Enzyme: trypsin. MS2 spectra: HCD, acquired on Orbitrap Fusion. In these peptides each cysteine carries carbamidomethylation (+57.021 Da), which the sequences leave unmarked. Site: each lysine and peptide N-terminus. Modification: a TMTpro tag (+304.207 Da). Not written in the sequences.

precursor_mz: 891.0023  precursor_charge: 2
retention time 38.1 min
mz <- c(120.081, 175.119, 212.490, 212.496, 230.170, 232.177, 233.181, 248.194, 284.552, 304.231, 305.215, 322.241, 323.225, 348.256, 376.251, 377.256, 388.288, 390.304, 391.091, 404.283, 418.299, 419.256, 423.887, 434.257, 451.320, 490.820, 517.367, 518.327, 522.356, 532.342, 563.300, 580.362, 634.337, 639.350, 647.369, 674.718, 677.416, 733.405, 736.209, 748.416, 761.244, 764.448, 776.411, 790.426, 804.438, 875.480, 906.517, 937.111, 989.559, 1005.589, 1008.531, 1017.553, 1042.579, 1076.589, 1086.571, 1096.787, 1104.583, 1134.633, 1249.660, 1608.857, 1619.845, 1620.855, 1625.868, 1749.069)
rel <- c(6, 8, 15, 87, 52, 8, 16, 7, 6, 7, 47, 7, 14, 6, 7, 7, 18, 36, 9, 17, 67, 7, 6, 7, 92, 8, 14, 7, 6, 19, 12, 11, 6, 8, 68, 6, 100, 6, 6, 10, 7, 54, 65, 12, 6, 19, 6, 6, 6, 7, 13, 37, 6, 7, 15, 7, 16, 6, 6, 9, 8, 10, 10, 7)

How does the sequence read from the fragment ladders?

The 2+ precursor at m/z 891.0023 corresponds to a neutral mass of 1779.990 Da.

From a start of water plus a proton (19.018), the y ions read from the C-terminal end:
y1 451.320: +432.302 = K(+304.21)
y2 580.362: +129.042 = E
y3 677.416: +97.054 = P
y4 764.448: +87.032 = S
y6 1005.589: +241.141 = possibly L/I + Q
y7 1134.633: +129.044 = E
y8 1249.660: +115.027 = D
Subtracting the last y ion from MH+: 531.34 = possibly A + R, or L/I + N, or Q + V, after taking off the terminal +304.21

Stepping through the b ions from the N-terminus, beginning from a proton (1.007):
b1 418.299: +417.292 = L/I with the terminal +304.21
b2 532.342: +114.043 = N
b3 647.369: +115.027 = D
b4 776.411: +129.042 = E
b6 1017.553: +241.142 = possibly L/I + Q
b7 1104.583: +87.030 = S
(MH+ - H2O) less the final b ion: 658.40 = a stretch of undetermined residues

From these steps alone: LNDE<241.142>SPEK. Read L as L or I.

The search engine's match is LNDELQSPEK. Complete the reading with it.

241.142 Da is LQ, whose residues add up to 241.143.
Calculated mass 1779.986 Da; observed 1779.990 Da.

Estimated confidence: 99%
Peak identities:
| m/z | ion |
|---|---|
| 451.32 | y1 |
| 580.36 | y2 |
| 677.42 | y3 |
| 764.45 | y4 |
| 1005.59 | y6 |
| 1134.63 | y7 |
| 1249.66 | y8 |
| 418.30 | b1 |
| 532.34 | b2 |
| 647.37 | b3 |
| 776.41 | b4 |
| 1017.55 | b6 |
| 1104.58 | b7 |
| 875.48 | y5-NH3 |
| 1086.57 | b7-H2O |
| 390.30 | a1 |
| 748.42 | a4 |
| 989.56 | a6 |
| 1076.59 | a7 |
| 305.22 | cleaved tag |